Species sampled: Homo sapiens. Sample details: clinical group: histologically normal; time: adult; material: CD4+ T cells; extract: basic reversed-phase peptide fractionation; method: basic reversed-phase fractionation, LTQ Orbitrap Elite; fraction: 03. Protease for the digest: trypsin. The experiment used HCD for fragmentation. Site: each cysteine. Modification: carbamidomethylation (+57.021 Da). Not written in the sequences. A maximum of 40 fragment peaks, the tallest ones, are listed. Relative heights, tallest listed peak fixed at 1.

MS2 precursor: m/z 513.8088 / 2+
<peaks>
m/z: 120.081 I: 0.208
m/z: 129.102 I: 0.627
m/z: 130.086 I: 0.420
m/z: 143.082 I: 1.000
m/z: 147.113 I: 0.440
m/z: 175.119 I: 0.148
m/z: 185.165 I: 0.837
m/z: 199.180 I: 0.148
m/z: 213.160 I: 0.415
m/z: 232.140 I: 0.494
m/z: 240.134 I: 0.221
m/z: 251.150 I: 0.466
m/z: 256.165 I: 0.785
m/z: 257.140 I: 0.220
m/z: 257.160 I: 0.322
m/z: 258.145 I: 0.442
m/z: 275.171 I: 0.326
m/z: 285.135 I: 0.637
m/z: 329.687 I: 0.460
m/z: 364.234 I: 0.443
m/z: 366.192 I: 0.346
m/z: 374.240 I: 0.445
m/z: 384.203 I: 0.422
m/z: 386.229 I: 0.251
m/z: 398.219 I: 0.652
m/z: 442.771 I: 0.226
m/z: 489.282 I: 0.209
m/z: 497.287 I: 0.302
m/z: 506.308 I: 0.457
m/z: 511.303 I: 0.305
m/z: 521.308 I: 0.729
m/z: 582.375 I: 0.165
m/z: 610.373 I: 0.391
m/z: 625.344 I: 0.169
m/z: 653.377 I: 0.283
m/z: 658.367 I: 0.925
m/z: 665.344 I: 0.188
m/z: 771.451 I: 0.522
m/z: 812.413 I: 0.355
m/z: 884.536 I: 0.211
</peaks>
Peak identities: [(147.113, "y1 +K"), (275.171, "y2 +Q"), (374.240, "y3 +V"), (521.308, "y4 +F"), (658.367, "y5 +H"), (329.687, "y5^2"), (771.451, "y6 +L"), (386.229, "y6^2"), (884.536, "y7 +L"), (442.771, "y7^2"), (143.082, "b1 +(carb)-V"), (256.165, "b2 +L"), (506.308, "b4 +LH"), (653.377, "b5 +F"), (129.102, "y1-18"), (130.086, "y1-17"), (257.160, "y2-18"), (258.145, "y2-17"), (251.150, "LH internal"), (257.140, "HF-28 internal"), (285.135, "HF internal"), (364.234, "LLH internal"), (384.203, "HFV internal"), (398.219, "LHF internal"), (497.287, "LHFV internal"), (511.303, "LLHF internal"), (120.081, "imm F")]
Assignment: (carb)-VLLHFVQK (99%)
PTMs: carbamylation on the N-terminus; Calculated mass: 1025.6022 Da; Error: +0.8 ppm; Intensity explained: 75%; Backbone bonds with an ion: 7 of 7; Source protein: Prostamide/prostaglandin F synthase (PRXL2B, Q8TBF2); Residues: 158-165